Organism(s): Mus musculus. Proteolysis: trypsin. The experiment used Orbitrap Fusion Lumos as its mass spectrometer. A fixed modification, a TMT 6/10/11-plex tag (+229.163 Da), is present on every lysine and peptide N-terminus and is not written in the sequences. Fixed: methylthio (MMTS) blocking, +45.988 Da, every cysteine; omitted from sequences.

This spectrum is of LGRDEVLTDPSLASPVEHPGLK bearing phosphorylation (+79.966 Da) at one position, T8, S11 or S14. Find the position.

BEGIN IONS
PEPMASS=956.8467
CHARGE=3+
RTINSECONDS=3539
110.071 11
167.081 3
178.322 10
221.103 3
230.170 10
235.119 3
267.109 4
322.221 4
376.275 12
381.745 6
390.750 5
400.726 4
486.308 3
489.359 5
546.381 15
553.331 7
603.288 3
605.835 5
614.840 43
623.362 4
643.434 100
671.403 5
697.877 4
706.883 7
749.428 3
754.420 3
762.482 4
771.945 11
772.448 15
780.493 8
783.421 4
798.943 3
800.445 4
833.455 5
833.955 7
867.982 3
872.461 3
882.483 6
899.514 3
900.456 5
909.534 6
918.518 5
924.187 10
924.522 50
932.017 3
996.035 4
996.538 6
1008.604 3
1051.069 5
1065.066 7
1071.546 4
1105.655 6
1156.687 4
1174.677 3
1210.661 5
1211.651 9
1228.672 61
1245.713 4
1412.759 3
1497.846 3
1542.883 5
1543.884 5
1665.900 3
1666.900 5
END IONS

Site: S14. Peptide: LGRDEVLTDPSLAS[Phospho]PVEHPGLK. Looking at b11²⁺ at 706.883, b13²⁺ at 798.943 and b11 at 1412.759, the match is with S14, not with S11. The fragment evidence, b9²⁺ at 614.840, b11²⁺ at 706.883 and b9 at 1228.672, agrees with S14 but not with T8.

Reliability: 99%
Peak annotations: {"imm H": 110.07, "tag ion": 230.17, "HP internal": 235.12, "EH internal": 267.11, "y4²⁺": 322.22, "y1": 376.28, "y5²⁺": 390.75, "b5²⁺": 400.73, "y2": 489.36, "y3": 546.38, "y8²⁺": 553.33, "b9-H2O²⁺": 605.84, "b9²⁺": 614.84, "y10-H3PO4²⁺": 623.36, "y4": 643.43, "b4": 671.40, "b11-H2O²⁺": 697.88, "b11²⁺": 706.88, "b12-H2O²⁺": 754.42, "y13-H3PO4²⁺": 771.95, "a5": 772.45, "y5": 780.49, "b5-NH3": 783.42, "b13²⁺": 798.94, "b5": 800.45, "b14-H3PO4²⁺": 833.46, "b14-H3PO4²⁺ isotope": 833.96, "b6-NH3": 882.48, "b6": 899.51, "y6": 909.53, "prec-H3PO4³⁺": 924.19, "b17-H3PO4²⁺": 996.04, "b17-H3PO4²⁺ isotope": 996.54, "y7": 1008.60, "y8": 1105.66, "y9-H3PO4": 1174.68, "b9-H2O": 1210.66, "b9-NH3": 1211.65, "b9": 1228.67, "y10-H3PO4": 1245.71, "b11": 1412.76, "y13-H3PO4": 1542.88, "y13-H3PO4 isotope": 1543.88, "b14-H3PO4": 1665.90, "b14-H3PO4 isotope": 1666.90}